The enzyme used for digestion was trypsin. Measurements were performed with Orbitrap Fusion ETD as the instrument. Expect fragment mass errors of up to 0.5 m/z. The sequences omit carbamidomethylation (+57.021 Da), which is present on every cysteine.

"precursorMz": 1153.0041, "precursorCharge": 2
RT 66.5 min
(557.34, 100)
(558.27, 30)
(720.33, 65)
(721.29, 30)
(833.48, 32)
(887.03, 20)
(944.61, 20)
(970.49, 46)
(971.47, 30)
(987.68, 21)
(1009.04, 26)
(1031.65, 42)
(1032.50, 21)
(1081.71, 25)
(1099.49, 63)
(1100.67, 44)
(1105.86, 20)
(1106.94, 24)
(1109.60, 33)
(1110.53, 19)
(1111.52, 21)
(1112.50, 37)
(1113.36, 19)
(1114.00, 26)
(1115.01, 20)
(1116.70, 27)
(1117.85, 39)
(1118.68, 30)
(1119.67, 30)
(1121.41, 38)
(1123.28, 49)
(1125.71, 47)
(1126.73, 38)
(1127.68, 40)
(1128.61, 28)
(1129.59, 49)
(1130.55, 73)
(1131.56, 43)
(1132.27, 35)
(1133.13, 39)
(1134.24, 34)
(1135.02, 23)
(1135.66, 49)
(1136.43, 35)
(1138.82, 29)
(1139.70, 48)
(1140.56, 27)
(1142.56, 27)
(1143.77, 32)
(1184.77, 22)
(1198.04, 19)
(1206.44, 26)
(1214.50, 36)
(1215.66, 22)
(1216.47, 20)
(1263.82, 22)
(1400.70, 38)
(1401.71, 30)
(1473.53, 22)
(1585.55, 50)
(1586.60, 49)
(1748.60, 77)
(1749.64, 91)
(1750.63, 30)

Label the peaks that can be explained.
y4 = 557.34, y5 = 720.33, y6 = 833.48, y7 = 970.49, y8 = 1099.49, y9 = 1214.50, y10 = 1400.70, y13(2+) = 887.03, y14(2+) = 944.61, y16(2+) = 1031.65, b10 = 1206.44, b13 = 1585.55, b14 = 1748.60, precursor-18(2+) = 1143.77, y4+i = 558.27, y5+i = 721.29, y7+i = 971.47, y8+i = 1100.67, y9+i = 1215.66, y10+i = 1401.71, b13+i = 1586.60, b14+i = 1749.64

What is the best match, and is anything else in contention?
GWSSDENEWDEHLYPVWR
How sure: secure, 99%

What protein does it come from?
Transmembrane glycoprotein NMB (Gpnmb, Q99P91), residues 46 to 63.